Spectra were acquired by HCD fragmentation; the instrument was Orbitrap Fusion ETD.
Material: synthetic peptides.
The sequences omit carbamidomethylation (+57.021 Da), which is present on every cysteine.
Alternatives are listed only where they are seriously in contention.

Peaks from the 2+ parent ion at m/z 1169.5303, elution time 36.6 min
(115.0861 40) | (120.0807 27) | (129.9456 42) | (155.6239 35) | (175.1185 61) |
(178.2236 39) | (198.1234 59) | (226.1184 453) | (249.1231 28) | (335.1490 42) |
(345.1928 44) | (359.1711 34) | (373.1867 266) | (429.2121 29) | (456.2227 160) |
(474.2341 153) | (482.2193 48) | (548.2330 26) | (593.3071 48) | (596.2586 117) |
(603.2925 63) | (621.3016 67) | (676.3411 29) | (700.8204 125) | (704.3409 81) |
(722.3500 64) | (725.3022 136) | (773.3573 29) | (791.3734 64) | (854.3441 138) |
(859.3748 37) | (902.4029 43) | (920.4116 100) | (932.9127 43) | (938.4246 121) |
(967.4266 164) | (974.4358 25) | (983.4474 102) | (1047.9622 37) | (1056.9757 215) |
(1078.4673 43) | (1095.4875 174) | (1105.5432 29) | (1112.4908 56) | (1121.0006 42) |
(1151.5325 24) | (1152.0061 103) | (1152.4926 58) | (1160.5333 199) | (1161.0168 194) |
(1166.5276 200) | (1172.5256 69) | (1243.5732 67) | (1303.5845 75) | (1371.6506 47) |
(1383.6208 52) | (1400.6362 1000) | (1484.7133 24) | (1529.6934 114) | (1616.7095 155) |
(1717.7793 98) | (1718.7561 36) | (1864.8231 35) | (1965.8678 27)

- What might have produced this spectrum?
  PQFTFTSEPHAQLEENFCR
Confidence: 99%
Close rivals: none in contention

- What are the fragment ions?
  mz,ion
120.08,imm F
175.12,y1
198.12,a2
226.12,b2
249.12,FT internal
335.15,y2
345.19,a3
373.19,b3
456.22,b4-H2O
474.23,b4
482.22,y3
593.31,a5
596.26,y4
603.29,b5-H2O
621.30,b5
676.34,PHAQLE internal
700.82,y11^2
704.34,b6-H2O
722.35,b6
725.30,y5
791.37,b7-H2O
854.34,y6
859.37,y14^2
920.41,b8-H2O
932.91,y15^2
938.42,b8
967.43,y7
974.44,y16-H2O^2
983.45,y16^2
1047.96,y17-H2O^2
1056.98,y17^2
1078.47,y8-NH3
1095.49,y8
1112.49,y18-NH3^2
1121.00,y18^2
1160.53,parent-H2O^2
1161.02,parent-NH3^2
1166.53,y9
1172.53,b10
1243.57,b11
1303.58,y10
1383.62,y11-NH3
1400.64,y11
1484.71,b13
1616.71,y13
1864.82,y15
1965.87,y16